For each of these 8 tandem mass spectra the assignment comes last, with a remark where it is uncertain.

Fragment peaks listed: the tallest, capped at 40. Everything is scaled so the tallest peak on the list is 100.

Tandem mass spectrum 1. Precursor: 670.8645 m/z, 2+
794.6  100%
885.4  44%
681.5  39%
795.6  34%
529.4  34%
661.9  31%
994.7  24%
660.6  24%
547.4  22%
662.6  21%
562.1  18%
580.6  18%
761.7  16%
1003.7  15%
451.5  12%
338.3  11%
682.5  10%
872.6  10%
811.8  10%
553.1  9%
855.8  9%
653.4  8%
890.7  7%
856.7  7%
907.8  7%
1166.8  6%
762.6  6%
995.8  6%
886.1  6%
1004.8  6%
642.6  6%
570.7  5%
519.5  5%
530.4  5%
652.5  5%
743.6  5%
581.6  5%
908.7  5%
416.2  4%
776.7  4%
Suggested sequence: AFQSILTEIYR
Conf.: confident, 99%
Peak annotations:
794.6  y6
681.5  y5
795.6  y6 iso1
529.4  b5-H2O
661.9  p-H2O^2
994.7  y8
660.6  b6
547.4  b5
562.1  y9^2
580.6  y4
761.7  b7
1003.7  b9
451.5  y3
338.3  y2
682.5  y5 iso1
872.6  b8-H2O
553.1  y9-H2O^2
907.8  y7
1166.8  b10
762.6  b7 iso1
995.8  y8 iso1
1004.8  b9 iso1
642.6  b6-H2O
519.5  a5
743.6  b7-H2O
581.6  y4 iso1
908.7  y7 iso1
416.2  b4-H2O
776.7  y6-H2O

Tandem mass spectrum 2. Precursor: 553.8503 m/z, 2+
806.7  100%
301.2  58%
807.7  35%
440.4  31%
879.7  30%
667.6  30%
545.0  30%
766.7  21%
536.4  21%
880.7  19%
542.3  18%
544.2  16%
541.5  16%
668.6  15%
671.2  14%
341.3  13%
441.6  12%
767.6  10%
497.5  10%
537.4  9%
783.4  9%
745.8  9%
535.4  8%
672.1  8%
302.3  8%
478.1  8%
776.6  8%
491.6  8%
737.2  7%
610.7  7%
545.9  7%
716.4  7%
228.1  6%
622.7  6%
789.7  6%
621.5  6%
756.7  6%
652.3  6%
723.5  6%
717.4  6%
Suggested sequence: VVAAVAAPPALK
Conf.: probable, 90%
Peak annotations:
440.4  b5
667.6  y7
545.0  p-H2O^2
766.7  y8
668.6  y7 iso1
341.3  b4
767.6  y8 iso1
776.6  b9

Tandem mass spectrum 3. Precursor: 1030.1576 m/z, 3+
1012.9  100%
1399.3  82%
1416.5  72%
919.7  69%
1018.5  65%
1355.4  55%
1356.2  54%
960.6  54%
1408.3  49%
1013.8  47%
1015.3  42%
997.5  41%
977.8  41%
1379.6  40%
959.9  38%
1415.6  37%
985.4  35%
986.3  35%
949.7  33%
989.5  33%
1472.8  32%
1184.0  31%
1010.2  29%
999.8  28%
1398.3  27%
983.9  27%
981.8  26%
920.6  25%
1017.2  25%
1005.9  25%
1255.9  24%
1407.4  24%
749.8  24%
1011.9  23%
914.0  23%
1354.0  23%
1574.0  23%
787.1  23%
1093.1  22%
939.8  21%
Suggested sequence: LLGLEDSDSLPIYVGDDTTDEDAFNVFK
Conf.: possible, 60%
Peak annotations:
1416.5  b13
1398.3  b26^2
787.1  b15^2

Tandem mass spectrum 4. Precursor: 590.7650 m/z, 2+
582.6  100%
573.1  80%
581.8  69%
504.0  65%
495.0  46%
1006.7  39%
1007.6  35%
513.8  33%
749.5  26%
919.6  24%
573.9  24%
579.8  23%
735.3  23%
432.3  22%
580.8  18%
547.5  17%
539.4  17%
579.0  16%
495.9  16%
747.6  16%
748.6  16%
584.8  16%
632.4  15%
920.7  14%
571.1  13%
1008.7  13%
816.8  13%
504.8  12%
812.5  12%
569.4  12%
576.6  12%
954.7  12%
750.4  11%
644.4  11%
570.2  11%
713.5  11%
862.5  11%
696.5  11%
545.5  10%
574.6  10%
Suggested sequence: SSSGDDSLWAR
Conf.: confident, 99%
Peak annotations:
581.8  p-H2O^2
504.0  y9^2
1006.7  y9
749.5  b8
919.6  y8
432.3  y3
547.5  y10^2
747.6  y6
632.4  y5
920.7  y8 iso1
750.4  b8 iso1
862.5  y7
545.5  y4

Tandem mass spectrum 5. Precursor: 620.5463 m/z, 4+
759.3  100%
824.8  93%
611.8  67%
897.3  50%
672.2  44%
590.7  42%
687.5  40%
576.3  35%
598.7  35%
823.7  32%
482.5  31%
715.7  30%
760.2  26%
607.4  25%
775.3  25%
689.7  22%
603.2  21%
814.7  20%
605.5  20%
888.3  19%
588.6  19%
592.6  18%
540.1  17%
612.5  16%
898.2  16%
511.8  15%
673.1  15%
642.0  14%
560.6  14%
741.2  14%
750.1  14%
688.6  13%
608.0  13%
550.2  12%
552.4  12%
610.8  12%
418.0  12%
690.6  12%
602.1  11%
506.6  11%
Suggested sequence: REDGTQFESSYTFNRPLEFR
Conf.: probable, 90%
Peak annotations:
759.3  y12^2
897.3  y14^2
672.2  y10^2
687.5  b6
598.7  y14^3
823.7  y13^2
482.5  b8^2
715.7  y11^2
775.3  y19^3 or b13^2
688.6  b6 iso1
418.0  b7^2

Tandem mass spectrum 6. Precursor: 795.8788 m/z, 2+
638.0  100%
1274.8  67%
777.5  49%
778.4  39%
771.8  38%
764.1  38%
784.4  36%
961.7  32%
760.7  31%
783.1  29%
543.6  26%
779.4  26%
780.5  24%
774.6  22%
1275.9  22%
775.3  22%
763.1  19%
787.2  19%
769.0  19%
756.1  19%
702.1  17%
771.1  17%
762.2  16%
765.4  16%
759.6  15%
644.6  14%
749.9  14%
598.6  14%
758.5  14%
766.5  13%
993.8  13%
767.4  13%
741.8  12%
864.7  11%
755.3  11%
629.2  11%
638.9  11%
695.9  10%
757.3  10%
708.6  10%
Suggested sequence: STGAPTDTTDTPVEAK
Conf.: probable, 90%
Peak annotations:
638.0  y12^2
1274.8  y12
961.7  y9
543.6  y5
1275.9  y12 iso1
787.2  p-H2O^2
702.1  y14^2
759.6  y7
644.6  y6

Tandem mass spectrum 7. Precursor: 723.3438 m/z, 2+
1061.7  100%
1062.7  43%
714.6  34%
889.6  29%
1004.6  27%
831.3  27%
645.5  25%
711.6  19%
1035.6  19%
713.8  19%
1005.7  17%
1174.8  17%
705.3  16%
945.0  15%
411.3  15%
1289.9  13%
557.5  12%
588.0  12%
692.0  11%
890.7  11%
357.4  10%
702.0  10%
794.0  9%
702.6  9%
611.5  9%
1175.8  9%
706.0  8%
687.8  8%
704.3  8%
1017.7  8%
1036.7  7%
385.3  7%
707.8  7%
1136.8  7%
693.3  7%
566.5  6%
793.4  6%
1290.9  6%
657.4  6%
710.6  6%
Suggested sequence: GVDLGDYDTVTYK
Conf.: confident, 99%
Peak annotations:
1061.7  y9
1062.7  y9 iso1
714.6  p-H2O^2
889.6  y7
1004.6  y8
645.5  y11^2
1035.6  b10
1005.7  y8 iso1
1174.8  y10
411.3  y3
1289.9  y11
557.5  b6
588.0  y10^2
890.7  y7 iso1
357.4  a4
611.5  y5
1175.8  y10 iso1
1017.7  b10-H2O
1036.7  b10 iso1
385.3  b4
1136.8  b11
1290.9  y11 iso1

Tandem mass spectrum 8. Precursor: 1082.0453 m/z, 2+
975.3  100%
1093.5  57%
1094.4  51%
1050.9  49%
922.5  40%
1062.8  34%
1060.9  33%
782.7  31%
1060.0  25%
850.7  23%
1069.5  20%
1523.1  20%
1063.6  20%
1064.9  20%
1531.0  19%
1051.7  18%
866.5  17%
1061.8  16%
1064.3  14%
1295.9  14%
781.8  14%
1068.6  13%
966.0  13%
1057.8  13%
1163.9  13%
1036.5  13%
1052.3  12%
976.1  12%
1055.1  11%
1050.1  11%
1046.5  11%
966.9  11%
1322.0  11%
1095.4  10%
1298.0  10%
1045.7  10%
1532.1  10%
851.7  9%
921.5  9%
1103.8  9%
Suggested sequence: LTPDDVSNGTITVSNFGAIGGK
Conf.: probable, 90%
Peak annotations:
975.3  y20^2
1050.9  y11
850.7  y9
1523.1  y16
1051.7  y11 iso1
1295.9  b13-H2O
1163.9  y12
1322.0  y14
851.7  y9 iso1

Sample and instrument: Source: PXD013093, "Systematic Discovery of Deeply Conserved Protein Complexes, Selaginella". The analysed material came from Selaginella moellendorffii. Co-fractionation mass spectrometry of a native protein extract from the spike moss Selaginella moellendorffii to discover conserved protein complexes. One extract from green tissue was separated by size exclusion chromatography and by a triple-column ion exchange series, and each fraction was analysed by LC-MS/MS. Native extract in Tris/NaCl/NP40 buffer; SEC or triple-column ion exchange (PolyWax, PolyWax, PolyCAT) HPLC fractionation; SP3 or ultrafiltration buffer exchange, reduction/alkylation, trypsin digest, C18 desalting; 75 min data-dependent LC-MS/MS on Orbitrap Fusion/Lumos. Protease: trypsin. Tandem mass spectra were obtained on Orbitrap Fusion Lumos. The fragment scans are low resolution (about ±0.5 m/z).